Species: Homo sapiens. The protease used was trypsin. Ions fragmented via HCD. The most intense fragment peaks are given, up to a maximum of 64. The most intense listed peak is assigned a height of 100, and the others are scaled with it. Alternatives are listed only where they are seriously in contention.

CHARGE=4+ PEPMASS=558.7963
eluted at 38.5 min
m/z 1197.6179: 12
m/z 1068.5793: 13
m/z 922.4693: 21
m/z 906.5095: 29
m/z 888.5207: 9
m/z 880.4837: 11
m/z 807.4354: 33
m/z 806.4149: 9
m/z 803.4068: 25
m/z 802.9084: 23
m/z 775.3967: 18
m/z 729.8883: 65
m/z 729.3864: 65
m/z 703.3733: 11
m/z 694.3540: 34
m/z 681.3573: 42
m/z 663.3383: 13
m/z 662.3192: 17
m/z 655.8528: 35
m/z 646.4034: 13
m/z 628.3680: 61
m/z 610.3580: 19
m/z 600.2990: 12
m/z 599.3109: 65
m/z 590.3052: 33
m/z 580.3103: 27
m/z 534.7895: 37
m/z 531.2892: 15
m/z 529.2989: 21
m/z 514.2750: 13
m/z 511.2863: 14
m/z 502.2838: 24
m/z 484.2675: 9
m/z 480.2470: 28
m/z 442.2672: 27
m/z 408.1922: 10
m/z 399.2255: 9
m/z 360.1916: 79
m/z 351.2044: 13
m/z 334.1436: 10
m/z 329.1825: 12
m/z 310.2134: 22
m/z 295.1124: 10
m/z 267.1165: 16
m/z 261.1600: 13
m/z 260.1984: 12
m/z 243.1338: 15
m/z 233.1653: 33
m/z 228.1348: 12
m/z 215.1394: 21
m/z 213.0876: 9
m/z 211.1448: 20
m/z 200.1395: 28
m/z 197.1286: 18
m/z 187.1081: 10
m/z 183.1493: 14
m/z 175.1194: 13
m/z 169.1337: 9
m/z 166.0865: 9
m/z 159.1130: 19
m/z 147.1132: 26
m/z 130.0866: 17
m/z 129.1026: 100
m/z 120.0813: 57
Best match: AKELSVM[Oxidation]FIETSAKTGYNVK, probability 0.99
Modifications: oxidation on M7 | Formula: C99H162N24O32S | Monoisotopic mass: 2231.1508 Da | Bonds covered: 14 of 19 | Source protein: Ras-related protein Rab-6B (RAB6B, Q9NRW1) | Protein's organism: Homo sapiens | Neutral mass: 2231.156 Da
Peaks accounted for: 147.1132 (y_1+), 580.3103 (y_5+), 681.3573 (y_6+), 880.4837 (y_8+), 484.2675 (y_9++), 1068.5793 (y_10+), 534.7895 (y_10++), 1197.6179 (y_11+), 599.3109 (y_11++), 655.8528 (y_12++), 729.3864 (y_13++), 802.9084 (y_14++), 200.1395 (b_2+), 329.1825 (b_3+), 442.2672 (b_4+), 529.2989 (b_5+), 628.3680 (b_6+), 775.3967 (b_7+), 922.4693 (b_8+), 129.1026 (y_1-H2O+), 130.0866 (y_1-NH3+), 590.3052 (y_11-H2O++), 511.2863 (b_5-H2O+), 610.3580 (b_6-H2O+), 159.1130 (internal-SV-CO), 187.1081 (internal-SV), 215.1394 (internal-EL-CO), 233.1653 (internal-FI-CO), 243.1338 (internal-EL), 261.1600 (internal-FI), 267.1165 (internal-M[Oxidation]F-CO), 295.1124 (internal-M[Oxidation]F), 334.1436 (internal-SVM[Oxidation]), 120.0813 (Imm-F), 729.8883 (y_13++ M+1), 803.4068 (y_14++ M+1)